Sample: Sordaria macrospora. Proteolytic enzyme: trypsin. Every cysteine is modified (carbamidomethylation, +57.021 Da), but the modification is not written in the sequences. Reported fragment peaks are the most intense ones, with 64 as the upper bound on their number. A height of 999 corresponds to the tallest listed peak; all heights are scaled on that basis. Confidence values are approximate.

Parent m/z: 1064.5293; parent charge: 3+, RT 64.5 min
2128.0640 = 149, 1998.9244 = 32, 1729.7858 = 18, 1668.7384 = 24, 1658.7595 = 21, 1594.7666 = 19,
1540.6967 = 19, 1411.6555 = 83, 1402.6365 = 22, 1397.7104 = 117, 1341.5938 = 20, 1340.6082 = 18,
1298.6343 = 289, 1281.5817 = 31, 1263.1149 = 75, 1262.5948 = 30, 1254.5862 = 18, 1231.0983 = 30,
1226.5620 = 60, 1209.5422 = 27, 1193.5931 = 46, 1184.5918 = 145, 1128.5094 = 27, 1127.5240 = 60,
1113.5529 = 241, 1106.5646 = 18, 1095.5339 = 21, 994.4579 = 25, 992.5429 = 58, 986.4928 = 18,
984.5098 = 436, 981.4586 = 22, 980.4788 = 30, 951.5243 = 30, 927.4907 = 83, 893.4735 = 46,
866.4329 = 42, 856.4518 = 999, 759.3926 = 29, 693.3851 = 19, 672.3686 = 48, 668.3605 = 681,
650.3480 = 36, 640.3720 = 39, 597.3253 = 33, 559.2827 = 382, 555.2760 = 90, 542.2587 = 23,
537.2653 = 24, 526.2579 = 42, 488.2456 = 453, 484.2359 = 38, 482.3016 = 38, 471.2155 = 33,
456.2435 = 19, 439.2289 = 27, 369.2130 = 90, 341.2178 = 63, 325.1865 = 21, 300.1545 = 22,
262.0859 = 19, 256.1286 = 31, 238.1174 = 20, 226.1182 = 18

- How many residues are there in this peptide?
  33 residues in total.

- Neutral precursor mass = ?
  The expression (m/z − 1.00728) × 3 evaluates to 3190.566 Da.

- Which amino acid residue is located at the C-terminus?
  It is arginine (R).

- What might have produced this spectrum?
  LADPTGLPGAVNSPTAANM[Oxidation]VNAEGAPSIAPSER
ID confidence: confident, 99%

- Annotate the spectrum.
  226.1182: int PGA
238.1174: int PTG-H2O
256.1286: int PTG
262.0859: int NM[Oxidation]
300.1545: b3
325.1865: int GLPG
369.2130: int PTGL
439.2289: int PGAVN
471.2155: y4-NH3
488.2456: y4
526.2579: int PGAVNS
537.2653: b6-H2O
542.2587: y5-NH3
555.2760: b6
559.2827: y5
650.3480: b7-H2O
668.3605: b7
672.3686: y6
759.3926: y7
856.4518: y8
893.4735: b10
927.4907: y9
984.5098: y10
992.5429: b11
1095.5339: y11-H2O
1106.5646: b12
1113.5529: y11
1184.5918: y12
1262.5948: y26(2+)
1298.6343: y13
1397.7104: y14
1658.7595: y16
1998.9244: y20

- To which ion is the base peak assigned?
  The signal at m/z 856.4518 corresponds to y8, namely the last 8 residues (PSIAPSER), charge 1+.